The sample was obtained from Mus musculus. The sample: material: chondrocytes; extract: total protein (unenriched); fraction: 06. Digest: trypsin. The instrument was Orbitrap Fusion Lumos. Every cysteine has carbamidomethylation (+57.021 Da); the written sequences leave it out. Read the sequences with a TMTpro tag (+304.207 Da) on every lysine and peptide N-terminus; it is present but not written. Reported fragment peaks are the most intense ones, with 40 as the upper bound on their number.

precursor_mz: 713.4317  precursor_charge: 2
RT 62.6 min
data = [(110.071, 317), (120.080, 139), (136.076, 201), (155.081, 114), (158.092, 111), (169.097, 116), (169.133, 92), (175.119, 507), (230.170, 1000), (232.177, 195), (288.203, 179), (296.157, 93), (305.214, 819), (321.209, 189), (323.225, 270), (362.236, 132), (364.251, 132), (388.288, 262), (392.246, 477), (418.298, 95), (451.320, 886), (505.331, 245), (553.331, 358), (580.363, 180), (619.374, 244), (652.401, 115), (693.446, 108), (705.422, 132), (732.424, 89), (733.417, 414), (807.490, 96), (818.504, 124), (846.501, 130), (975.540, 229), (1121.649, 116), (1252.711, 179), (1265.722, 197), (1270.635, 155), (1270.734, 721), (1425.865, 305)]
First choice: SINNLEK
Probability correct: 99%
Precursor mass error: +0.3 ppm
Explained intensity: 43%
Bond coverage: 6 of 6
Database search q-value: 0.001
Taxon: Mus musculus
Residues whose order the peaks leave open: none
Ions assigned:
- 451.32: y1
- 580.36: y2
- 693.45: y3
- 807.49: y4
- 392.25: b1
- 505.33: b2
- 619.37: b3
- 733.42: b4
- 846.50: b5
- 975.54: b6
- 364.25: a1
- 705.42: a4
- 818.50: a5
- 1425.87: prec
- 305.21: cleaved tag